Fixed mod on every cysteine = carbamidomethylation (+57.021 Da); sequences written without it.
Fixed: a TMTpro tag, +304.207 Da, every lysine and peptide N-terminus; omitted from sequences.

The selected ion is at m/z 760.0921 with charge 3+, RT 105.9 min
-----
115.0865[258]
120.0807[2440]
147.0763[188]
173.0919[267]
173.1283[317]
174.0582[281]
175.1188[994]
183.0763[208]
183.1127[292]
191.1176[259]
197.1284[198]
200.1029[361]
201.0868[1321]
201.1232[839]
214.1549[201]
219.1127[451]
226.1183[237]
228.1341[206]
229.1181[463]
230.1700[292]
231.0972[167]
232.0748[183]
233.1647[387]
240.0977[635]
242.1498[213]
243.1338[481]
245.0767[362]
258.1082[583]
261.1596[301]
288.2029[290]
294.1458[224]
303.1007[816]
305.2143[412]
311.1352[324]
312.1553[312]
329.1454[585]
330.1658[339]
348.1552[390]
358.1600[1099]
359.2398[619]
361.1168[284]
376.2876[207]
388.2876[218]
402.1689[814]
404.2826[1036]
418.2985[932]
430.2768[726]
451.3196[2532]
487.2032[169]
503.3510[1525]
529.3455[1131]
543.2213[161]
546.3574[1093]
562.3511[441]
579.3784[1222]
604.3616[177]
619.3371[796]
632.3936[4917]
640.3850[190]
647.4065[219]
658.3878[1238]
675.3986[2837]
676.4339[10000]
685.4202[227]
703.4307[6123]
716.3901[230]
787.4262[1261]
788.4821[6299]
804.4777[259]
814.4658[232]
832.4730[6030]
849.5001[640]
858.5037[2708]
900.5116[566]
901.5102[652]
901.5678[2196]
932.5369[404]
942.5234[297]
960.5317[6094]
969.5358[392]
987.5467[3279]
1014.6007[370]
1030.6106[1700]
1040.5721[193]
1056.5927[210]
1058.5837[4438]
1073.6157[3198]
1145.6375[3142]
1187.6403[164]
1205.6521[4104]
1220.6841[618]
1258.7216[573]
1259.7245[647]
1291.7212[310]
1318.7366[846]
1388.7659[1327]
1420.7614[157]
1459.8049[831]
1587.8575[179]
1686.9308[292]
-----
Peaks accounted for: 175.1188 [y1+ +R] | 288.2029 [y2+ +L] | 359.2398 [y3+ +A] | 430.2768 [y4+ +A] | 529.3455 [y5+ +V] | 658.3878 [y6+ +E] | 858.5037 [y8+ +VT] | 987.5467 [y9+ +E] | 1058.5837 [y10+ +A] | 1205.6521 [y11+ +F] | 1318.7366 [y12+ +L] | 404.2826 [b1+ +V] | 503.3510 [b2+ +V] | 632.3936 [b3+ +E] | 703.4307 [b4+ +A] | 832.4730 [b5+ +E] | 960.5317 [b6+ +Q] | 1073.6157 [b7+ +L] | 1220.6841 [b8+ +F] | 1291.7212 [b9+ +A] | 1420.7614 [b10+ +E] | 969.5358 [y9-H2O+] | 1040.5721 [y10-H2O+] | 1187.6403 [y11-H2O+] | 685.4202 [b4-H2O+] | 814.4658 [b5-H2O+] | 942.5234 [b6-H2O+] | 1056.5927 [b7-NH3+] | 376.2876 [a1+] | 804.4777 [a5+] | 932.5369 [a6+] | 173.0919 [internal EA-CO] | 173.1283 [internal VT-CO] | 183.0763 [internal EA-H2O] | 183.1127 [internal VT-H2O] | 191.1176 [internal FA-CO] | 201.0868 [internal EA] | 201.1232 [internal VT] | 214.1549 [internal QL-CO] | 219.1127 [internal FA] | 229.1181 [internal VE] | 231.0972 [internal TE] | 233.1647 [internal LF-CO] | 240.0977 [internal EQ-H2O] | 242.1498 [internal QL] | 258.1082 [internal EQ] | 261.1596 [internal LF] | 311.1352 [internal AEQ-H2O] | 312.1553 [internal EVT-H2O] | 329.1454 [internal AEQ] | 330.1658 [internal EVT] | 348.1552 [internal FAE] | 120.0807 [imm(F)] | 305.2143 [cleaved tag]
Proposed peptide: VVEAEQLFAEVTEVAALR (prob. 99%)
Molecular formula: C96[13C]7H169N23[15N]2O32
Monoisotopic mass: 2277.2541 Da
Mass error: +0.2 ppm
Intensity explained: 57%
Bond coverage: 16 of 17
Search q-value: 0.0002
From protein: Spectrin, beta, non-erythrocytic 4 (Sptbn4, A0A0G2K677)
Organism: Rattus norvegicus
Neutral mass: 2277.254 Da
Order not shown by the fragments: V11-T12

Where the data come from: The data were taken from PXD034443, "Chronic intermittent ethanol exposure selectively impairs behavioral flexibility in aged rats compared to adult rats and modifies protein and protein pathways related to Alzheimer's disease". The material is from Rattus norvegicus. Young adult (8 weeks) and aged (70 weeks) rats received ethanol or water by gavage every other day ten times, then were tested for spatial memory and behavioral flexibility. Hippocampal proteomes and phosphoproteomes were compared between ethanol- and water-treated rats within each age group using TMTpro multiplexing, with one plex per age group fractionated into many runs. Sample conditions: material: hippocampus; time: young adult (8 weeks old at start); tmt mix: ethanol gavage and water gavage rats; fraction: 24. Cleaved with trypsin. Data were collected on Q Exactive HF.